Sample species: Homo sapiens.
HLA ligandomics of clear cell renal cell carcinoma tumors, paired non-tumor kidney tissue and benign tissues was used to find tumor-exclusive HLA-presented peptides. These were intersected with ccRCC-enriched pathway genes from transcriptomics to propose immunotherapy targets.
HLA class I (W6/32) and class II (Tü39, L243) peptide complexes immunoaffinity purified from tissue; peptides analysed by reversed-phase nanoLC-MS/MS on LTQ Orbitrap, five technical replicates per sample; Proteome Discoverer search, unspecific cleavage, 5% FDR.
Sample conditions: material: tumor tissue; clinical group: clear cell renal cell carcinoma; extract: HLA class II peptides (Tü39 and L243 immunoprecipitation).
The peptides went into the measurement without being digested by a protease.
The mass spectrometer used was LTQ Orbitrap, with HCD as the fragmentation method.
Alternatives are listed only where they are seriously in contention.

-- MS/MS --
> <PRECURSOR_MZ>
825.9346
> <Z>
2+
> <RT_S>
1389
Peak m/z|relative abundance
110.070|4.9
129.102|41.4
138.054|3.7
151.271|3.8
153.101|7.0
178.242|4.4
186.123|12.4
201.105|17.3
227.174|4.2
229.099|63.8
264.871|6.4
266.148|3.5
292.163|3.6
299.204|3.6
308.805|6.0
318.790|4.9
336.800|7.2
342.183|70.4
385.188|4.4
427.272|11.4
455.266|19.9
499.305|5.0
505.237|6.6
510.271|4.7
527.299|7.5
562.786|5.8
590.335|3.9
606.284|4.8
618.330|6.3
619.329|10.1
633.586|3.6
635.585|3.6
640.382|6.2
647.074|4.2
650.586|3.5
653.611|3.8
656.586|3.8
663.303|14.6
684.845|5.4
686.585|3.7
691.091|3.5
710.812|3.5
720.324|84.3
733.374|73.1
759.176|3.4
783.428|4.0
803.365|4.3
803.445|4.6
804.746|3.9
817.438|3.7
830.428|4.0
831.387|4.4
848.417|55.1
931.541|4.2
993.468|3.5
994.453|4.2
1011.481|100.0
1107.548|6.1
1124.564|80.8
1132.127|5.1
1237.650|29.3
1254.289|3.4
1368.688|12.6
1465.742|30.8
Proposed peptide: GKPMIIYKGGTSREGG (prob. 99%)
Elemental formula: C71H119N21O22S; Source protein: Gelsolin (GSN, P06396); Residues: 541-556; Protein's organism: Homo sapiens; Neutral mass: 1649.855 Da; Order taken from the database: G1-K2, S12-G16
Ions assigned: 505.24 = y5; 606.28 = y6; 663.30 = y7; 720.32 = y8; 848.42 = y9; 1011.48 = y10; 1124.56 = y11; 562.79 = y11++; 1237.65 = y12; 619.33 = y12++; 1368.69 = y13; 684.85 = y13++; 1465.74 = y14; 733.37 = y14++; 186.12 = b2; 527.30 = b5; 640.38 = b6; 803.45 = b7; 931.54 = b8; 831.39 = y9-NH3; 993.47 = y10-H2O; 994.45 = y10-NH3; 1107.55 = y11-NH3; 266.15 = b3-NH3; 510.27 = b5-NH3; 499.31 = a5; 201.11 = PM-CO internal; 227.17 = II internal; 229.10 = PM internal; 292.16 = YK internal; 342.18 = PMI internal; 455.27 = PMII internal; 618.33 = PMIIY internal